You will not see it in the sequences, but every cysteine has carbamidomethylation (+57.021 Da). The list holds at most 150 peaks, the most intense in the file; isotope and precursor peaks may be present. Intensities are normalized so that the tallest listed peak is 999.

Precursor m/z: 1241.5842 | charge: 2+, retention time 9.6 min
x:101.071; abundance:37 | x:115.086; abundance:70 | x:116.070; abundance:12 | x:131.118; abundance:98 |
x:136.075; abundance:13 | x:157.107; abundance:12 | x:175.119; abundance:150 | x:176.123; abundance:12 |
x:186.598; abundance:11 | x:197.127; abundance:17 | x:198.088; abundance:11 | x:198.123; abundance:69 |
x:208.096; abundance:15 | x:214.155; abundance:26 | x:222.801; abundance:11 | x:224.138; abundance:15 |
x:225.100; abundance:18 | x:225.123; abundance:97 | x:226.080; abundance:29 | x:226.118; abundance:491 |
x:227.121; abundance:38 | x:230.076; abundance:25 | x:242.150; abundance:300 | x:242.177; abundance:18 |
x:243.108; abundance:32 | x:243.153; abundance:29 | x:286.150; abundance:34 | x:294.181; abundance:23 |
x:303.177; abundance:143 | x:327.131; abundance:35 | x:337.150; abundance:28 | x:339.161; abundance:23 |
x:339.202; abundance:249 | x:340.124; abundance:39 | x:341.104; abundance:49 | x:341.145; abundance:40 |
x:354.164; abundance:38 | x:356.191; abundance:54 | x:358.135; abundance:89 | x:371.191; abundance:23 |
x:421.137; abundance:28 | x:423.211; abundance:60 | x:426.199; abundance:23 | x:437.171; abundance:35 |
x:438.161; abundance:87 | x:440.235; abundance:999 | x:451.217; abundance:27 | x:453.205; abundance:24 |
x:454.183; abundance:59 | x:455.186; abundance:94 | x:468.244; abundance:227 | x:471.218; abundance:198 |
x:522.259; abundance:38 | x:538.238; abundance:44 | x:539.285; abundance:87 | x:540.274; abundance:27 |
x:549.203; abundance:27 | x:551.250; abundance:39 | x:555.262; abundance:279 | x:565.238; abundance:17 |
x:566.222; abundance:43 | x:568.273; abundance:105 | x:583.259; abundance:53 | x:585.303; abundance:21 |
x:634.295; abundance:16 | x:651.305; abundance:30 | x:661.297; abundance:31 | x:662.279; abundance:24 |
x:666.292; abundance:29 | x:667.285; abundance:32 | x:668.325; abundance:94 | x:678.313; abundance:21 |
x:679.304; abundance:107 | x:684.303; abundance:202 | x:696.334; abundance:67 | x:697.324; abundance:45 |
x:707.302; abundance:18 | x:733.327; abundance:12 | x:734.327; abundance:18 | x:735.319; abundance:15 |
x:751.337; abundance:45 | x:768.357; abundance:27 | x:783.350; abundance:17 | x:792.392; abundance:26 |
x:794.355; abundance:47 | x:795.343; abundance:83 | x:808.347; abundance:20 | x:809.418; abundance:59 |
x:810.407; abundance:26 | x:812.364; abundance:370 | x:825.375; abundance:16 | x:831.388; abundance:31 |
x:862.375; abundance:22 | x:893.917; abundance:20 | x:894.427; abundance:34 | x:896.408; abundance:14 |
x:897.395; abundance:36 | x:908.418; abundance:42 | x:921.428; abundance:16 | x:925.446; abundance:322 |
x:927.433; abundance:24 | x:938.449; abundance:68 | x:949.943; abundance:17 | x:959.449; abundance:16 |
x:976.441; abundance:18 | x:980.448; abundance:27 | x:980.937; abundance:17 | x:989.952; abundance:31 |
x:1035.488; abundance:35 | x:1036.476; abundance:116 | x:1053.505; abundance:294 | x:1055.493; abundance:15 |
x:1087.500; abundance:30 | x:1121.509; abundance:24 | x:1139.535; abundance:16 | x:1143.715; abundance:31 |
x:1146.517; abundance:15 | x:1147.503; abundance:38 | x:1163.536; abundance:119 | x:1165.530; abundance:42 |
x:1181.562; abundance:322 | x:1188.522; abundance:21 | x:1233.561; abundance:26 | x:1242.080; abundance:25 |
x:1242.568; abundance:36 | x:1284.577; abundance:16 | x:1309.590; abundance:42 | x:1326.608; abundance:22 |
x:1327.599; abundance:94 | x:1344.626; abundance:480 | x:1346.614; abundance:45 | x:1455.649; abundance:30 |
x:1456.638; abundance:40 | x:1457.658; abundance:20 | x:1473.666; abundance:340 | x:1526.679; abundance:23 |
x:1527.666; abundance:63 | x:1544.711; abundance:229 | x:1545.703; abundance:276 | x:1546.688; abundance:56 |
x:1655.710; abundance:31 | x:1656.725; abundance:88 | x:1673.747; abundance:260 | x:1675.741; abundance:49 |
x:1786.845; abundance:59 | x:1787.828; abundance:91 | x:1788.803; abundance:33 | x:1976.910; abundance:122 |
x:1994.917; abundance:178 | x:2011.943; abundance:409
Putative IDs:
- LQNDPQLEAEYQQLQEDHQR (prob. 0.99)
Modified residues: none
Calculated mass: 2481.1520 Da
Share of listed intensity explained: 78%
Bond coverage: 18 of 19
Assigned peaks:
  440.235 y3
  226.118 PQ internal
  1344.626 y10
  2011.943 y16
  812.364 y6
  1473.666 y11
  925.446 y7
  1181.562 y9
  242.150 b2
  1053.505 y8
  555.262 y4
  1545.703 y12 M+1
  1673.747 y13
  339.202 PQL internal
  1544.711 y12
  468.244 PQLE internal
  684.303 y5
  471.218 b4
  1994.917 y16-NH3
  175.119 y1
  303.177 y2
  1036.476 y8-NH3
  679.304 b6-NH3
  568.273 b5
  225.123 b2-NH3
  668.325 PQLEAE internal
  1327.599 y10-NH3
  455.186 QNDP internal
  358.135 QND internal
  1656.725 y13-NH3
  539.285 PQLEA internal
  795.343 y6-NH3
  198.123 PQ-CO internal
  938.449 b8
  696.334 b6
  1527.666 y12-NH3
  423.211 y3-NH3
  1786.845 y14
  809.418 b7
  356.191 b3
  794.355 y6-H2O
  538.238 y4-NH3
  908.418 y7-NH3
  1456.638 y11-NH3
  341.145 DPQ internal
  551.250 b5-NH3
  227.121 PQ internal M+1
  101.071 immonium Q
  327.131 NDP internal
  1035.488 y8-H2O
  286.150 y2-NH3
  243.108 QN internal
  667.285 y5-NH3
  1455.649 y11-H2O
  243.153 b2 M+1
  666.292 y5-H2O
  540.274 a5
  214.155 a2
  792.392 b7-NH3
  230.076 ND internal
  453.205 b4-H2O
  1121.509 b10-NH3
  371.191 QLE internal
  1326.608 y10-H2O
  678.313 b6-H2O
  893.917 y14++
  921.428 b8-NH3
  1284.577 b11-NH3
  224.138 b2-H2O
  136.075 immonium Y
  176.123 y1 M+1
  157.107 y1-H2O

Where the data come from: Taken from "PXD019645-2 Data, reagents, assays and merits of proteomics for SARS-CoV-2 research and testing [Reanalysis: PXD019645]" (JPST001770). The proteins were cleaved with trypsin. Instrument = Orbitrap Fusion Lumos.